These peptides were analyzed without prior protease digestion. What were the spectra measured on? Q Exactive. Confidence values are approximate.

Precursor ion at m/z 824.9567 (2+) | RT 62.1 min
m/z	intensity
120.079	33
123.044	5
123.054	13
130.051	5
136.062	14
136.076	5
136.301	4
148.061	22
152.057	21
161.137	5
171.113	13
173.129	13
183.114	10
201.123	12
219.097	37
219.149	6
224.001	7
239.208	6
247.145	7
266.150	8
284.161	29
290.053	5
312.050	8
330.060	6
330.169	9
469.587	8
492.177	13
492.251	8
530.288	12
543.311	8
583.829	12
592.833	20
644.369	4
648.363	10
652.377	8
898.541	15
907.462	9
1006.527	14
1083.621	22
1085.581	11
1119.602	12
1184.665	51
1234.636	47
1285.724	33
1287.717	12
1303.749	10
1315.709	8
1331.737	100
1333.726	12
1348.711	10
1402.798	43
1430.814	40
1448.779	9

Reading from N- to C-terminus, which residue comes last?
Glutamate (E)

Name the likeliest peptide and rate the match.
VTTLDIVRANTFVAE (confidence 99%)

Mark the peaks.
120.08 [F immonium], 130.05 [y1-H2O], 148.06 [y1], 171.11 [internal-VA], 173.13 [a2], 183.11 [b2-H2O], 201.12 [b2], 219.10 [y2], 219.15 [internal-FV-CO], 247.15 [internal-FV], 284.16 [b3-H2O], 330.17 [internal-TLD], 530.29 [b5], 583.83 [b11-H2O²⁺], 592.83 [b11²⁺], 898.54 [b8], 907.46 [y8], 1006.53 [y9], 1083.62 [b10], 1119.60 [y10], 1184.67 [b11], 1234.64 [y11], 1331.74 [b12], 1430.81 [b13], 1448.78 [y13]

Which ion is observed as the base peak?
Ion: b12. m/z: 1331.737. Corresponds to the first 12 residues (VTTLDIVRANTF), charge 1+.

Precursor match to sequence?
+9.5 ppm, based on a calculated m/z of 824.9489.